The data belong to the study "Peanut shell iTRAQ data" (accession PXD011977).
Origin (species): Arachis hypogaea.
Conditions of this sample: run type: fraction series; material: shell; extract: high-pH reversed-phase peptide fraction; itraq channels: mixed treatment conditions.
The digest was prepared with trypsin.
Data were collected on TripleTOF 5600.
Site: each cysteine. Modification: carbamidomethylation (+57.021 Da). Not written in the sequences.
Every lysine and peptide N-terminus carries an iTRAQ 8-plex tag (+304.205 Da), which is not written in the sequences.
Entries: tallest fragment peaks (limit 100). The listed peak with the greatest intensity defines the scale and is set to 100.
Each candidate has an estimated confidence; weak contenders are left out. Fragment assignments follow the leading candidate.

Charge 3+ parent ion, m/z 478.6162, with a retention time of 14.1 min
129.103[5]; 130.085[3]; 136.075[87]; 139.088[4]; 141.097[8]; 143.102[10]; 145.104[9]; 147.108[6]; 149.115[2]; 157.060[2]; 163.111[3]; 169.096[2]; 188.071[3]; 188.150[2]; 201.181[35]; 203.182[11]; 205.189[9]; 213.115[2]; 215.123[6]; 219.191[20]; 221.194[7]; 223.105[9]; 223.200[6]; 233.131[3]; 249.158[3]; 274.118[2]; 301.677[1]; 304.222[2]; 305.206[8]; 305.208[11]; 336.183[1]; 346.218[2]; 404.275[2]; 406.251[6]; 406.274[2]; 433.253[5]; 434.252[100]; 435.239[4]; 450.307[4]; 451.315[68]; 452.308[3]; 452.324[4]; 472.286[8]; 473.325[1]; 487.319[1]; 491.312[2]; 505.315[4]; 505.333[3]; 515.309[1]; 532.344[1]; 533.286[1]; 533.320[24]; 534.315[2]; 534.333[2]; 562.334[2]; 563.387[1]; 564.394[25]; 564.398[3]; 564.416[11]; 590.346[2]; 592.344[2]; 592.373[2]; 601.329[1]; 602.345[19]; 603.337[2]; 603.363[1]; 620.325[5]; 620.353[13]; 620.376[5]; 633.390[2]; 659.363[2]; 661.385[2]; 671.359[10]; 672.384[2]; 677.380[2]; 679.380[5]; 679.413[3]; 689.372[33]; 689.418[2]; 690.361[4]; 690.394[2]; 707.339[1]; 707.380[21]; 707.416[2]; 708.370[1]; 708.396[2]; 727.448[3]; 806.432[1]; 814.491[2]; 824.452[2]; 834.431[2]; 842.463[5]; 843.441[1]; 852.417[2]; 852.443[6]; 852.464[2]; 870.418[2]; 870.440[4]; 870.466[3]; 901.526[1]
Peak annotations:
- Y immonium, 136.075
- tag ion, 305.208
- a_1, 406.251
- b_1, 434.252
- y_1, 451.315
- y_1+i, 452.324
- a_2, 505.333
- b_2-H2O, 515.309
- b_2, 533.320
- b_2+i, 534.315
- y_2, 564.398
- b_3-H2O, 602.345
- b_3, 620.353
- a_4, 679.380
- b_4-H2O, 689.372
- b_4, 707.380
- y_4, 814.491
- b_5-H2O, 852.443
- b_5, 870.440
- y_5, 901.526
Plausible peptides: {"EVSSYLK": "99%"}
Mods: only the fixed ones | Monoisotopic mass: 1432.8387 Da | Precursor error: -8.3 ppm | Share of listed intensity explained: 54% | Bonds covered: 6 of 6 | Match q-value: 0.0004 | Residues whose order the peaks leave open: none